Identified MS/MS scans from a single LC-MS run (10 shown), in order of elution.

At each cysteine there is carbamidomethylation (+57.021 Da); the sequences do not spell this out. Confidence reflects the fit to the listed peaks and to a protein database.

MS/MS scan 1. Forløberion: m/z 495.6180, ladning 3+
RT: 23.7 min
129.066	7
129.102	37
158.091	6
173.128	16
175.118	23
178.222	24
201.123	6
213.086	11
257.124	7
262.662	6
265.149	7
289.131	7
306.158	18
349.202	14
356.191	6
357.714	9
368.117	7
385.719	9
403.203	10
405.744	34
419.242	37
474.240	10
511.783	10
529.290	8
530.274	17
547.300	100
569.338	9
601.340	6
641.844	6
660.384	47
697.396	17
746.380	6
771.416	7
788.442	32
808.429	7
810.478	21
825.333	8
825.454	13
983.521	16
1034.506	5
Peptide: IKAQGAQQIQLMR
ID confidence: very likely
PTMs: none; Molecular formula: C63H113N21O18S; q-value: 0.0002; Species: Mycolicibacterium smegmatis; Precursor neutral mass: 1483.832 Da
Peak identities: 175.118 y1 | 306.158 y2 | 419.242 y3 | 547.300 y4 | 660.384 y5 | 788.442 y6 | 569.338 b6 | 697.396 b7 | 349.202 b7^2 | 825.454 b8 | 158.091 y1-17 | 289.131 y2-17 | 529.290 y4-18 | 530.274 y4-17 | 771.416 y6-17 | 808.429 b8-17 | 129.066 internal GA | 257.124 internal QQ

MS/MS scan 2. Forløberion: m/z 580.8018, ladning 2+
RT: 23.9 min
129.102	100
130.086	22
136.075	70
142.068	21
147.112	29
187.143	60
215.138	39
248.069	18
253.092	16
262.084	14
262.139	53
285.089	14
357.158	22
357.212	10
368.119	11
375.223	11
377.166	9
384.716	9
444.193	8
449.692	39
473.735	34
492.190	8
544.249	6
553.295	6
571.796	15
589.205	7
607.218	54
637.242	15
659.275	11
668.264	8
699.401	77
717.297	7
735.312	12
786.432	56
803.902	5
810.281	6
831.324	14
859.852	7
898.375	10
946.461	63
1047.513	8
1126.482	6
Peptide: LTCSPNIEVK
ID confidence: near certain
PTMs: only the fixed ones; Molecular formula: C49H85N13O17S; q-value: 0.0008; Species: Mycolicibacterium smegmatis; Precursor neutral mass: 1159.589 Da
Peak identities: 147.112 y1 | 375.223 y3 | 699.401 y6 | 786.432 y7 | 946.461 y8 | 473.735 y8^2 | 1047.513 y9 | 215.138 b2 | 129.102 y1-18 | 130.086 y1-17 | 357.212 y3-18 | 384.716 y7-18^2 | 357.158 b3-18 | 444.193 b4-18 | 187.143 a2 | 571.796 prec-18^2 | 248.069 internal CS | 262.084 internal TC | 553.295 internal PNIEV

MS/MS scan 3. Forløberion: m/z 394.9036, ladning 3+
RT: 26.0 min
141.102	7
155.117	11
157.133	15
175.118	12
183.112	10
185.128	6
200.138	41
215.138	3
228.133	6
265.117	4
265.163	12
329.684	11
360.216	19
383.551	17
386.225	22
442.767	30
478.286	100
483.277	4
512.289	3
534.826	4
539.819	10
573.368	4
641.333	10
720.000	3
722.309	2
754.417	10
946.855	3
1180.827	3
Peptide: NIALLERPTR
ID confidence: near certain
PTMs: none; Molecular formula: C51H91N17O15; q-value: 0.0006; Precursor neutral mass: 1181.689 Da
Peak identities: 175.118 y1 | 265.163 y4^2 | 329.684 y5^2 | 386.225 y6^2 | 442.767 y7^2 | 478.286 y8^2 | 534.826 y9^2 | 228.133 b2 | 512.289 y4-17 | 641.333 y5-17 | 754.417 y6-17 | 200.138 a2 | 157.133 internal IA-28 | 185.128 internal IA

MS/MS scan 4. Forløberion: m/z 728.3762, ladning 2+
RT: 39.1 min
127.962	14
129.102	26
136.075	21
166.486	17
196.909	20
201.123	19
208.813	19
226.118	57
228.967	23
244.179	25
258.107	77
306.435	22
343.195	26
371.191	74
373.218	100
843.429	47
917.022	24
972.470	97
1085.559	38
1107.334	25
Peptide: AADLIEQNLDPTR
ID confidence: very likely
PTMs: none; Molecular formula: C61H102N18O23; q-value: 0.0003; Precursor neutral mass: 1454.738 Da
Peak identities: 373.218 y3 | 843.429 y7 | 972.470 y8 | 1085.559 y9 | 258.107 b3 | 371.191 b4 | 343.195 a4

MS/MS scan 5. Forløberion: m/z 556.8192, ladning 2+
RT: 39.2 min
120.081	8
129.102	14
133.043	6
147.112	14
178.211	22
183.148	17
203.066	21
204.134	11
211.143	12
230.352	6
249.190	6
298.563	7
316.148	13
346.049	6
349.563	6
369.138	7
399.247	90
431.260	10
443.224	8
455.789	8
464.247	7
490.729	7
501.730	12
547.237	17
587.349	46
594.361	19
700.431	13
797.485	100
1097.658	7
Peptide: SDIPIGVNIGK
ID confidence: near certain
PTMs: none; Molecular formula: C49H85N13O16; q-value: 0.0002; Species: Mycolicibacterium smegmatis; Precursor neutral mass: 1111.624 Da
Peak identities: 147.112 y1 | 204.134 y2 | 431.260 y4 | 587.349 y6 | 700.431 y7 | 797.485 y8 | 399.247 y8^2 | 455.789 y9^2 | 203.066 b2 | 316.148 b3 | 129.102 y1-18 | 183.148 internal IP-28 | 211.143 internal IP | 594.361 internal PIGVNI

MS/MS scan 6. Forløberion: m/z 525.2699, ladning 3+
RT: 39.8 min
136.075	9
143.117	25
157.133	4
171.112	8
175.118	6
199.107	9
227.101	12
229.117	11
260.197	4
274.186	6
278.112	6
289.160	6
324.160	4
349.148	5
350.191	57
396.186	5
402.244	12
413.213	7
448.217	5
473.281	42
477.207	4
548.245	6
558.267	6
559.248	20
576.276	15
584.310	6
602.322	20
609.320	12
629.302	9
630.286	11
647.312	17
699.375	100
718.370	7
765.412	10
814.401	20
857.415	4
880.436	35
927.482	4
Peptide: QAVNYAIDPEALNR
ID confidence: near certain
PTMs: none; Molecular formula: C68H108N20O23; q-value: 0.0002; Species: Mycolicibacterium smegmatis; Precursor neutral mass: 1572.788 Da
Peak identities: 175.118 y1 | 289.160 y2 | 402.244 y3 | 473.281 y4 | 602.322 y5 | 699.375 y6 | 350.191 y6^2 | 814.401 y7 | 927.482 y8 | 413.213 b4 | 576.276 b5 | 647.312 b6 | 584.310 y5-18 | 396.186 b4-17 | 558.267 b5-18 | 559.248 b5-17 | 629.302 b6-18 | 630.286 b6-17 | 857.415 b8-18 | 143.117 internal AV-28 | 171.112 internal AV | 199.107 internal PE-28 | 227.101 internal PE | 229.117 internal ID | 278.112 internal NY | 349.148 internal NYA | 448.217 internal AVNY | 136.075 Imm-Y

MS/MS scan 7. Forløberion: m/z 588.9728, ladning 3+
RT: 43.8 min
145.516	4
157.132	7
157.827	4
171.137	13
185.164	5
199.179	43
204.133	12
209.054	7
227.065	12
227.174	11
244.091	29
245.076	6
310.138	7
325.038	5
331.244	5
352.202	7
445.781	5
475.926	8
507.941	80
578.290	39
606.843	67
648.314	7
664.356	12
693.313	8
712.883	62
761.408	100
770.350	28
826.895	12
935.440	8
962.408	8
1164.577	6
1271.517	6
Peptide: DQPPDPVLAEAFGRPR
ID confidence: very likely
PTMs: none; Molecular formula: C78H121N23O24; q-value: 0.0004; Species: Mycolicibacterium smegmatis; Precursor neutral mass: 1763.897 Da
Peak identities: 352.202 y6^2 | 606.843 y11^2 | 664.356 y12^2 | 712.883 y13^2 | 761.408 y14^2 | 507.941 y14^3 | 244.091 b2 | 227.065 b2-17 | 310.138 internal PPD

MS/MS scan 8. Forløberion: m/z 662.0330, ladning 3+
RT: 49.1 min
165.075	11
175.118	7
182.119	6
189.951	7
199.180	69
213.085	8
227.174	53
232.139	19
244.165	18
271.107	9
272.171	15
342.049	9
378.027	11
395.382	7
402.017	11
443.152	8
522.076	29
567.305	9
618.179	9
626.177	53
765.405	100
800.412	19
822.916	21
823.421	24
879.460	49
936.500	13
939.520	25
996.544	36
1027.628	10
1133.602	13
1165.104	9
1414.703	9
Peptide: ILIDPVAEHGPPLTALDGR
ID confidence: very likely
PTMs: none; Molecular formula: C89H146N24O27; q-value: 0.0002; Species: Mycolicibacterium smegmatis; Precursor neutral mass: 1983.077 Da
Peak identities: 175.118 y1 | 232.139 y2 | 939.520 y9 | 996.544 y10 | 1133.602 y11 | 567.305 y11^2 | 765.405 y15^2 | 822.916 y16^2 | 879.460 y17^2 | 227.174 b2 | 199.180 a2 | 213.085 internal DP | 823.421 y16^2 13C

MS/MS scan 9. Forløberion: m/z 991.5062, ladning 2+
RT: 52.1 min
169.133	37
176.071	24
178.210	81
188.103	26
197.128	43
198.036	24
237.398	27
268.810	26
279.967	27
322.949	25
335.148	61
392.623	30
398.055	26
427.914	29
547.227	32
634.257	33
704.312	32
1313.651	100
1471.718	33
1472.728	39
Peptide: NTPVVSAPLEQVLSPDCR
ID confidence: very likely
PTMs: only the fixed ones; Molecular formula: C84H140N24O29S; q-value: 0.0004; Species: Mycolicibacterium smegmatis; Precursor neutral mass: 1980.998 Da
Peak identities: 335.148 y2 | 547.227 y4 | 634.257 y5 | 1313.651 y11 | 1471.718 y13 | 188.103 a2 | 1472.728 y13 13C

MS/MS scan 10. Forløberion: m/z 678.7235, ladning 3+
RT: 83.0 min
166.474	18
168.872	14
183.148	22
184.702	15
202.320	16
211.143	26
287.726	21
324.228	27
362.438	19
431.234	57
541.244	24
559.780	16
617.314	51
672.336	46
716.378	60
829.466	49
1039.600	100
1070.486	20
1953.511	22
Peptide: MALEAGVPIIPLIVWGAQR
ID confidence: very likely
PTMs: none; Molecular formula: C95H156N24O23S; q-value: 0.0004; Species: Mycolicibacterium smegmatis; Precursor neutral mass: 2033.149 Da
Peak identities: 431.234 y4 | 617.314 y5 | 716.378 y6 | 829.466 y7 | 1039.600 y9 | 672.336 b7 | 183.148 internal PI-28 | 211.143 internal PI | 324.228 internal PII

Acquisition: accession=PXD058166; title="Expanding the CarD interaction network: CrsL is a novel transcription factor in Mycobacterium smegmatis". This one is from Mycolicibacterium smegmatis. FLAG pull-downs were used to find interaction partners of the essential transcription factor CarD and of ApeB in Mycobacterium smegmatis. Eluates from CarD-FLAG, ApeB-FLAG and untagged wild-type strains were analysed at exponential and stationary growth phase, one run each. Recorded for this sample: material: cells; genotype: wild type (untagged); time: stationary phase (24 h); medium: Middlebrook 7H9 with 0.2% glycerol and 0.05% Tween 80; extract: anti-FLAG immunoprecipitation eluate. The protease used was trypsin. Spectra from Orbitrap Fusion Lumos, fragmentation method HCD.